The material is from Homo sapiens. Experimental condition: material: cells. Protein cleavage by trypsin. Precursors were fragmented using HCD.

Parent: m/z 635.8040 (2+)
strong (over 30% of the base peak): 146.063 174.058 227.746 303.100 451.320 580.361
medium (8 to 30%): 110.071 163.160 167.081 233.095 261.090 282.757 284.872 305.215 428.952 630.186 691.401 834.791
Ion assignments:
451.320	y1
580.361	y2
174.058	b1
303.100	b2
691.401	y3-NH3
146.063	a1
233.095	internal EM-CO
261.090	internal EM
305.215	intact tag
Possible peptides:
1. [Acetyl]-MEMEQEK[TMTpro] [very strong]
Modifications: acetylation on the N-terminus and a TMTpro tag on K7
Molecular formula: C46[13C]7H88N10[15N]2O19S2
Theoretical neutral mass: 1269.5906 Da
Bond coverage: 4 of 6
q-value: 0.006
From protein: NAD kinase (NADK, O95544)
Precursor neutral mass: 1269.593 Da
Stretches of unproven order: M3-Q5